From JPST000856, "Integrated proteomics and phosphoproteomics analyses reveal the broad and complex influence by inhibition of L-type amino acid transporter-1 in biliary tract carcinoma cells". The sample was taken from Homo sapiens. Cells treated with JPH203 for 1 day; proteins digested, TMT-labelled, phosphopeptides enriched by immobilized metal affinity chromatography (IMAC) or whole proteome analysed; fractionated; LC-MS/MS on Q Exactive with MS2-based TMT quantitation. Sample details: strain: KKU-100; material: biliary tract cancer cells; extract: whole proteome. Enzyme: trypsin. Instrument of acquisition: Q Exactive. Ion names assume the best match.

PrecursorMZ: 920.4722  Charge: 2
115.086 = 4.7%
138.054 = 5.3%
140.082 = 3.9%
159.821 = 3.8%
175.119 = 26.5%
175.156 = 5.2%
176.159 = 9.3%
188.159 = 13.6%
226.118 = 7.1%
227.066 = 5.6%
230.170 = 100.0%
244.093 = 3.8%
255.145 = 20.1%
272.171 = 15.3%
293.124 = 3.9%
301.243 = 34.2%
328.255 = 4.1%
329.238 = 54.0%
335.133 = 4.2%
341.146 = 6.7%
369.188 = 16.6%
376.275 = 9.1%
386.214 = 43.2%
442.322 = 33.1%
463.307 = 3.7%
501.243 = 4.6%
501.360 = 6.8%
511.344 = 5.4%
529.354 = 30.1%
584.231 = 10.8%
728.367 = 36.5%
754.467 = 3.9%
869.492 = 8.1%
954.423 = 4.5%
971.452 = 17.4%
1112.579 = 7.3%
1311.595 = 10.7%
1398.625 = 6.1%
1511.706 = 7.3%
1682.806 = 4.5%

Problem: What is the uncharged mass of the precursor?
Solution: 1838.930 Da, where the mass equals 2 times (m/z − 1.00728).

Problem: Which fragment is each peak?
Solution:
175.12 y1
226.12 int(PQ)
230.17 whole tag
244.09 int(QD)
255.15 y2-NH3
272.17 y2
301.24 a1
329.24 b1
341.15 int(PQD)
369.19 y3-NH3
386.21 y3
442.32 b2
501.24 y4
501.36 a3
511.34 b3-H2O
529.35 b3
584.23 int(PQDQD)
728.37 y6
754.47 b5
869.49 b6
954.42 y8-NH3
971.45 y8
1112.58 b8
1311.60 y11
1398.63 y12
1511.71 y13

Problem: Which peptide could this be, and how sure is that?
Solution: (tmt)-VLSPQDQDVQDNPR - almost certain

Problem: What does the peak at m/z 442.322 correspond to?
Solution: The ion b2 accounts for m/z 442.322: the first 2 residues (VL), charge 1+.